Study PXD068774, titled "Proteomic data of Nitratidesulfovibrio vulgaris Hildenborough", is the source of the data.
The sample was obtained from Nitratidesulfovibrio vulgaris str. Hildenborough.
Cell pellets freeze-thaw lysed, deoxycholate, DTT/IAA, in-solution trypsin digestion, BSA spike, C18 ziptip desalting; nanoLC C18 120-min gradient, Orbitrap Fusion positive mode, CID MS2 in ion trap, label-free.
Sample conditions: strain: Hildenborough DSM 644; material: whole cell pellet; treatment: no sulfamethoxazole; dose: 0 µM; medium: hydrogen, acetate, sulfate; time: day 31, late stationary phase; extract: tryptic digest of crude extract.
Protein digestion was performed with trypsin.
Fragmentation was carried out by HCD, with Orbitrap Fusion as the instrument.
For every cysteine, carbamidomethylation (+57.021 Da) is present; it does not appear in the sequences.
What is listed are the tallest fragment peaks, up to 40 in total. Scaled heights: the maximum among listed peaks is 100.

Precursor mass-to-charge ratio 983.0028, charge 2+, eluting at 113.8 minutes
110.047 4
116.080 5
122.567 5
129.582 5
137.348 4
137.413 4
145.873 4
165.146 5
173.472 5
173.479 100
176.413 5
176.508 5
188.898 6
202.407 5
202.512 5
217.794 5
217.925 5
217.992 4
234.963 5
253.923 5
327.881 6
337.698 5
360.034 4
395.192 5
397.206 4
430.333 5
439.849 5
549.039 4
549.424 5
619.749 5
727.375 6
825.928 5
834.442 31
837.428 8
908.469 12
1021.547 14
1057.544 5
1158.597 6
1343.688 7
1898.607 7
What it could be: {"(pyro)-QSVPVQGQHLASFLWER": "fairly confident"}
PTMs: cyclisation to pyroglutamate on the N-terminus
Molecular formula: C90H133N25O25
Monoisotopic mass: 1963.9904 Da
Intensity explained: 29%
Backbone bonds with an ion: 7 of 16
From protein: Cysteine-rich domain protein (DVU_1783, Q72B55)
Peak labels:
395.192,b4
727.375,y12-H2O^2
825.928,y14-NH3^2
834.442,y14^2
837.428,y6
908.469,y7
1021.547,y8
1057.544,b10
1158.597,y9
1343.688,y11